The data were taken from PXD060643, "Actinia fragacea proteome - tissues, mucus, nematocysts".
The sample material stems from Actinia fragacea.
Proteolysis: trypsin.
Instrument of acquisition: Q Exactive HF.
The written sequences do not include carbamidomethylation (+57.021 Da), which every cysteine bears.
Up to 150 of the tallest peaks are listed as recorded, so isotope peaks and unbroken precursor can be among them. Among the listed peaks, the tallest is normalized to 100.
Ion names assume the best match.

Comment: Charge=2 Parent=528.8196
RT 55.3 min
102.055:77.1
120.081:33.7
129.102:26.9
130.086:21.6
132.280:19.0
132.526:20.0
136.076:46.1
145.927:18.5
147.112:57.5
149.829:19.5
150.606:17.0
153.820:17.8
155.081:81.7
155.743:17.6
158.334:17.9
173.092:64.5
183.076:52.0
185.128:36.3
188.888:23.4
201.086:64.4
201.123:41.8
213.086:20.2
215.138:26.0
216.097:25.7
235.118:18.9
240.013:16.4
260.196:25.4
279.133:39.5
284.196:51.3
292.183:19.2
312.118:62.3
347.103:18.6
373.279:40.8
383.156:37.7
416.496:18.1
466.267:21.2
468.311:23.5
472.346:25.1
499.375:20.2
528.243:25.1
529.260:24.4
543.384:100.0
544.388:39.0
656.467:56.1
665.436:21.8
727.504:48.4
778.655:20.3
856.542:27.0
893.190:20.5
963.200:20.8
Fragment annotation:
147.112	y1 +K
260.196	y2 +L
373.279	y3 +L
472.346	y4 +V
543.384	y5 +A
656.467	y6 +L
727.504	y7 +A
856.542	y8 +E
201.086	b2 +EA
129.102	y1-18
130.086	y1-17
183.076	b2-18
312.118	b3-18
383.156	b4-18
102.055	a1
173.092	a2
185.128	int AL
284.196	int LAV
544.388	y5 iso1
ID: EAEALAVLLK (99%)
Mods: none; Precursor mass error: +1.9 ppm; Intensity explained: 54%; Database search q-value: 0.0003; Order not shown by the fragments: E1-A2